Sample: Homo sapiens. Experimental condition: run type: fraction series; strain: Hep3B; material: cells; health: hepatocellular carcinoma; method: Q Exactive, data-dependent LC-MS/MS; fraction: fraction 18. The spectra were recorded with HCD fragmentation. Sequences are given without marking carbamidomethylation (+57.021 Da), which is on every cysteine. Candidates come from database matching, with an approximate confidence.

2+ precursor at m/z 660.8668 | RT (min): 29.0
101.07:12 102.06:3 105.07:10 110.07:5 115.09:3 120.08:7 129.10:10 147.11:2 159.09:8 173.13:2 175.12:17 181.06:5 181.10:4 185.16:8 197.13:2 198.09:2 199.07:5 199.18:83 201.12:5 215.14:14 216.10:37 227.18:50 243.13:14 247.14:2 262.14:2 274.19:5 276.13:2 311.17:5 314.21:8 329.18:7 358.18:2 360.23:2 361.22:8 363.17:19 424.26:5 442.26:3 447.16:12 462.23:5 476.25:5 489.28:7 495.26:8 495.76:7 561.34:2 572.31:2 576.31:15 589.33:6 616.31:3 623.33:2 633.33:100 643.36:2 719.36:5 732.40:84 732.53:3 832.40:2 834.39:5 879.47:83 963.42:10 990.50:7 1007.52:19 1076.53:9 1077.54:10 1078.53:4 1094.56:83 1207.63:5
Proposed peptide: LLSQFVGSQSVR - 0.99
Theoretical neutral mass: 1319.7197 Da | Mass error: -0.5 ppm | Intensity explained: 82% | Observed mass: 1319.719 Da
Marked peaks:
* 175.12 = y_1 +R
* 274.19 = y_2 +V
* 361.22 = y_3 +S
* 489.28 = y_4 +Q
* 576.31 = y_5 +S
* 633.33 = y_6 +G
* 732.40 = y_7 +V
* 879.47 = y_8 +F
* 1007.52 = y_9 +Q
* 1094.56 = y_10 +S
* 1207.63 = y_11 +L
* 227.18 = b_2 +LL
* 314.21 = b_3 +S
* 442.26 = b_4 +Q
* 589.33 = b_5 +F
* 616.31 = y_6-NH3
* 990.50 = y_9-NH3
* 495.26 = y_9-H2O++
* 1077.54 = y_10-NH3
* 424.26 = b_4-H2O
* 572.31 = b_5-NH3
* 199.18 = a_2
* 561.34 = a_5
* 173.13 = internal LS-CO
* 198.09 = internal SQ-H2O
* 201.12 = internal LS
* 216.10 = internal SQ
* 247.14 = internal FV
* 276.13 = internal QF
* 311.17 = internal LSQ-H2O
* 329.18 = internal LSQ
* 363.17 = internal SQF
* 462.23 = internal SQFV
* 476.25 = internal LSQF
* 101.07 = imm(Q)
* 120.08 = imm(F)